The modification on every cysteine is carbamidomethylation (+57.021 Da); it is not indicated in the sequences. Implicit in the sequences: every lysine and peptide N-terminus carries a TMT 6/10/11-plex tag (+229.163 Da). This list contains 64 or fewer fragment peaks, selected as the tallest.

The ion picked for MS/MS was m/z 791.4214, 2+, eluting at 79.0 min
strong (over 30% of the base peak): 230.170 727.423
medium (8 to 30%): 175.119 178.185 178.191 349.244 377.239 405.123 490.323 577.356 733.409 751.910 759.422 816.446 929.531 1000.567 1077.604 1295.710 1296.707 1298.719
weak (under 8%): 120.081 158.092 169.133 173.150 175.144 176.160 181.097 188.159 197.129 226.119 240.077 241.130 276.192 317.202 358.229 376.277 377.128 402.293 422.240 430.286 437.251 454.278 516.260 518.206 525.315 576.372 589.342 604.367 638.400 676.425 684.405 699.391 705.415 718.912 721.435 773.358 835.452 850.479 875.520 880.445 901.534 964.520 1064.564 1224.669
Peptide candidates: {"FLNEM(+15.99)IAPVM(+15.99)R": "99%"}
Modifications: oxidation on M5 and oxidation on M10
Monoisotopic mass: 1580.8258 Da
Error: +1.6 ppm
Intensity explained: 38%
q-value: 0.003
Protein: Prenylcysteine oxidase 1 (PCYOX1, Q9UHG3)
Location: 212-222
Organism: Homo sapiens
Order not fixed by the main ion series: I6-A7, P8-M10
Explained peaks: {"Imm-F": 120.08, "y(1)-NH3": 158.09, "y(1)": 175.12, "tag ion": 230.17, "a(1)": 349.24, "b(1)": 377.24, "y(4)-CH4SO": 454.28, "b(2)": 490.32, "y(5)-CH4SO": 525.32, "a(3)": 576.37, "b(3)": 604.37, "y(6)-CH4SO": 638.40, "a(4)": 705.42, "b(4)": 733.41, "prec-CH4SO++": 759.42, "b(5)-CH4SO": 816.45, "b(5)": 880.45, "b(6)-CH4SO": 929.53, "b(7)-CH4SO": 1000.57, "b(7)": 1064.56}

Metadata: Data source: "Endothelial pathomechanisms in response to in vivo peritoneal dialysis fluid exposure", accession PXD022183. The sample was sourced from Homo sapiens. Protease used: trypsin. The measurements used Q Exactive as the mass spectrometer and HCD for fragmentation.